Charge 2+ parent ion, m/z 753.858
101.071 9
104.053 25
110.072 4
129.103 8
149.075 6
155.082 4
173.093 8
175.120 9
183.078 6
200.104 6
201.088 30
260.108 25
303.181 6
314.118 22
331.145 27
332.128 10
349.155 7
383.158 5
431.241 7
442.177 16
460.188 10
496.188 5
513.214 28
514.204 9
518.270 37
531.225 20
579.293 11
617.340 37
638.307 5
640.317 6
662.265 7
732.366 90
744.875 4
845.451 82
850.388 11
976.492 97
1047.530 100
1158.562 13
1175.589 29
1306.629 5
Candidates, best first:
- EAMQAMIDVSQQR | 99%
Modifications: none
Molecular formula: C60H103N19O22S2
Calculated monoisotopic mass: 1505.6966 Da
Share of listed intensity explained: 92%
Bond coverage: 11 of 12
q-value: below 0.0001
Protein match: Argininosuccinate synthase (argG, P61522)
Location: 323-335
Precursor neutral mass: 1505.701 Da
Order taken from the database: E1-A2
Labelled peaks:
101.071 9 immonium Q
104.053 25 immonium M
110.072 4 ?
129.103 8 ?
149.075 6 ?
155.082 4 ?
173.093 8 a2
175.120 9 y1
183.078 6 b2-H2O
200.104 6 int. QA
201.088 30 b2
260.108 25 int. MQ
303.181 6 y2
314.118 22 b3-H2O
331.145 27 int. AMQ
332.128 10 b3
349.155 7 ?
383.158 5 ?
431.241 7 y3
442.177 16 b4-H2O
460.188 10 b4
496.188 5 ?
513.214 28 b5-H2O
514.204 9 b5-NH3
518.270 37 y4
531.225 20 b5
579.293 11 y10-H2O^2+
617.340 37 y5
638.307 5 ?
640.317 6 ?
662.265 7 b6
732.366 90 y6
744.875 4 ?
845.451 82 y7
850.388 11 ?
976.492 97 y8
1047.530 100 y9
1158.562 13 y10-NH3
1175.589 29 y10
1306.629 5 y11

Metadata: Species listed for the study: Nitratidesulfovibrio vulgaris str. Hildenborough and Methanococcus maripaludis S2. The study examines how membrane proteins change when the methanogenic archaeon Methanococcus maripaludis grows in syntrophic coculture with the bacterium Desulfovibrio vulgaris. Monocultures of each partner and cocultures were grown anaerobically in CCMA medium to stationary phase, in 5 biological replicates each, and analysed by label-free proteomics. Sample details: material: whole cells; medium: CCMA medium, anaerobic, 37 °C; time: stationary phase. The proteins underwent trypsin digestion. Data were collected with HCD fragmentation on Orbitrap Exploris 480.